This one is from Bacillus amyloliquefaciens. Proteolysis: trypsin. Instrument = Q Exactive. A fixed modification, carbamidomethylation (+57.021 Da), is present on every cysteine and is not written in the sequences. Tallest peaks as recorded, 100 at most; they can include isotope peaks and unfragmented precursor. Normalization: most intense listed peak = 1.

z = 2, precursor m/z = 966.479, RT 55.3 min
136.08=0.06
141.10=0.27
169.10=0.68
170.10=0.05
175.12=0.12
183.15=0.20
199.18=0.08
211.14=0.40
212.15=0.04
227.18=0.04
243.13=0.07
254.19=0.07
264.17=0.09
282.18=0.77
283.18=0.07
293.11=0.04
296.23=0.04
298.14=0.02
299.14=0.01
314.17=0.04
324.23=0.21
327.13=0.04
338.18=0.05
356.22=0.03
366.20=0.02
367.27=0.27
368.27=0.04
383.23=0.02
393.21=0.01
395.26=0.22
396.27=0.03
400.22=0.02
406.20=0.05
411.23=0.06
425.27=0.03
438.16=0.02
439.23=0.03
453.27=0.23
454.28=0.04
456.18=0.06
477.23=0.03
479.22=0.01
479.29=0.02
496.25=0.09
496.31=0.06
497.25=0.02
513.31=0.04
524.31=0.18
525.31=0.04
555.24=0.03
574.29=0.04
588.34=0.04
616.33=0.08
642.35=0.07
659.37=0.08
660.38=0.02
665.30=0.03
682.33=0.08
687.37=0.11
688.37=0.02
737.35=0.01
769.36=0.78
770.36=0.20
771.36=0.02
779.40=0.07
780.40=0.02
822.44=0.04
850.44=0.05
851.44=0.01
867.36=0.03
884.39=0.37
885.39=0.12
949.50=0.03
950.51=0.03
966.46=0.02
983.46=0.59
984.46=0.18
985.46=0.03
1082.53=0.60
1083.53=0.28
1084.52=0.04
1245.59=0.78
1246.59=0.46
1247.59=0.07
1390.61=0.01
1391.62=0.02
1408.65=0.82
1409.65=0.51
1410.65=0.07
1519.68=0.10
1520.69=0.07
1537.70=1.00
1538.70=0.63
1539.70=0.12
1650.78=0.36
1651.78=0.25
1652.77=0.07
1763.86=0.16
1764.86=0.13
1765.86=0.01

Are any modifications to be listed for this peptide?
Modifications to report: none.

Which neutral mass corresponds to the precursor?
Take the m/z, subtract 1.00728, multiply what remains by 2, and you get 1930.943 Da.

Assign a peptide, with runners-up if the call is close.
APLIEYYVVDSWGTYR
Assignment confidence: 99%

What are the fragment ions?
1537.70 y12
1408.65 y11
769.36 y6
1245.59 y10
282.18 b3
169.10 b2
1538.70 y12 13C
1082.53 y9
983.46 y8
1409.65 y11 13C
1246.59 y10 13C
211.14 internal PL
884.39 y7
1650.78 y13
1083.53 y9 13C
367.27 a4
141.10 a2
1651.78 y13 13C
453.27 internal PLIE
395.26 b4
324.23 internal PLI
183.15 internal PL-CO
770.36 y6 13C
984.46 y8 13C
524.31 b5
1763.86 y14
1764.86 y14 13C
175.12 y1
1539.70 y12 13C2
885.39 y7 13C
687.37 b6
1519.68 y12-H2O
264.17 b3-H2O
496.25 y4
682.33 y5
616.33 internal PLIEY
659.37 a6
199.18 internal LI-CO
1247.59 y10 13C2
779.40 internal PLIEYY
1410.65 y11 13C2
243.13 internal IE
1520.69 y12-H2O 13C
254.19 a3
283.18 b3 13C
136.08 Y immonium
456.18 internal EYY
496.31 a5
850.44 b7
406.20 internal IEY
338.18 y2
170.10 b2 13C
293.11 internal EY
454.28 internal PLIE 13C
227.18 internal LI
327.13 internal YY
368.27 a4 13C
525.31 b5 13C
822.44 a7
314.17 internal VVD
212.15 internal PL 13C
439.23 y3
555.24 internal EYYV
985.46 y8 13C2
949.50 b8
867.36 y7-NH3
396.27 b4 13C
665.30 y5-NH3
477.23 internal YVVD
356.22 internal LIE
950.51 b8 13C
688.37 b6 13C
771.36 y6 13C2
438.16 internal EYY-H2O
497.25 y4 13C
660.38 a6 13C
780.40 internal PLIEYY 13C
1391.62 y11-NH3
299.14 internal YY-CO
851.44 b7 13C
1765.86 y14 13C2
479.22 y4-NH3

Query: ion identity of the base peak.
The peak at m/z 1537.70 is assigned to y12, which represents the last 12 residues (EYYVVDSWGTYR), charge 1+.